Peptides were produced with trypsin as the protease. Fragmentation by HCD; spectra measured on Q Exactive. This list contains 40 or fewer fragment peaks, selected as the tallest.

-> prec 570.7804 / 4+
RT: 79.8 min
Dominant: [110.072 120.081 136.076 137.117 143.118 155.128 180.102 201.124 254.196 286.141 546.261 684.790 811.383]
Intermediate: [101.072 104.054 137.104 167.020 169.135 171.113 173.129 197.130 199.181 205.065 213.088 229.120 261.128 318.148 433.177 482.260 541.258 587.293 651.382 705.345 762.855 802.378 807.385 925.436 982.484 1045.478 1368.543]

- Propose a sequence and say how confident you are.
  IM[Oxidation]GLDLPDGGHLTHGYMSDVK[Label:13C(6)15N(2)] - 99%

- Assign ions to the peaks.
  155.128	y1
254.196	y2
587.293	y5
807.385	y7
705.345	y13++
762.855	y14++
811.383	y15++
541.258	y15+++
925.436	y17++
261.128	b2
318.148	b3
546.261	b5
137.117	y1-H2O
802.378	y15-H2O++
197.130	b2-CH4SO
482.260	b5-CH4SO
143.118	GL-CO internal
171.113	GL internal
201.124	LD-CO internal
205.065	M[Oxidation]G internal
213.088	PD internal
229.120	LD internal
286.141	GLD internal
433.177	M[Oxidation]GLD internal
104.054	imm. M
110.072	imm. H
136.076	imm. Y

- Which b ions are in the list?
  b2, b3 and b5.